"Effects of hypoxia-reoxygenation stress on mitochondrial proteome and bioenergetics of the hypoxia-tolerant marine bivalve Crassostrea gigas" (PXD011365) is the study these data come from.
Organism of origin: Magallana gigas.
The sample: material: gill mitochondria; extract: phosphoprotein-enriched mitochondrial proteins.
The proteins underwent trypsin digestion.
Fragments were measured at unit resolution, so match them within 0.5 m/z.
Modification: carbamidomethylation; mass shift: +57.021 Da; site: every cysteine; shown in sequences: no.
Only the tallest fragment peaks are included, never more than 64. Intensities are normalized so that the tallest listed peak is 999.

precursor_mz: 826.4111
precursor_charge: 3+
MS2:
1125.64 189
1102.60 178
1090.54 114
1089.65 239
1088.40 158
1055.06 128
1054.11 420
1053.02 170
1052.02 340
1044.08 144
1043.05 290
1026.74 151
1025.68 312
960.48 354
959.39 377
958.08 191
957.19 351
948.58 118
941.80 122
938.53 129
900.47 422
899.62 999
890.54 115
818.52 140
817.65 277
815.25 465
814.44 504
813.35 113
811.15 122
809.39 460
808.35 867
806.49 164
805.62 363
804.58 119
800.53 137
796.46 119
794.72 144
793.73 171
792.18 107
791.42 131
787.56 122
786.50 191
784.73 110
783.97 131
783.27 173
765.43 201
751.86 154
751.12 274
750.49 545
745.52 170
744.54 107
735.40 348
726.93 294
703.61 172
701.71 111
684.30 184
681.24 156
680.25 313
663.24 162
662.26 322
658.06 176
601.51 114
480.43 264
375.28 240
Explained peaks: 375.28 (y3+ +LSR); 765.43 (y6+ +FQD); 959.39 (y8+ +HG); 480.43 (y8++); 1088.40 (y9+ +E); 658.06 (y11++ +LL); 786.50 (y13++ +KE); 899.62 (y15++ +PE); 957.19 (y16++ +D); 1025.68 (y17++ +H); 1054.11 (y18++ +G); 1089.65 (y19++ +A); 726.93 (y19+++); 750.49 (y20+++ +A); 680.25 (b7+); 1052.02 (b19++); 662.26 (b7-H2O+); 663.24 (b7-H2O+ M+1); 681.24 (b7+ M+1)
Ranked matches:
- EVAAGHDPEKELLEHGFQDLSR (prob. 90%)
Modifications: none
Elemental formula: C107H165N31O37
Share of listed intensity explained: 39%
Bond coverage: 12 of 21
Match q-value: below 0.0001
Observed mass: 2476.211 Da
Order taken from the database: E1-V2, P8-E9, K10-E11, H15-G16, F17-D19, L20-R22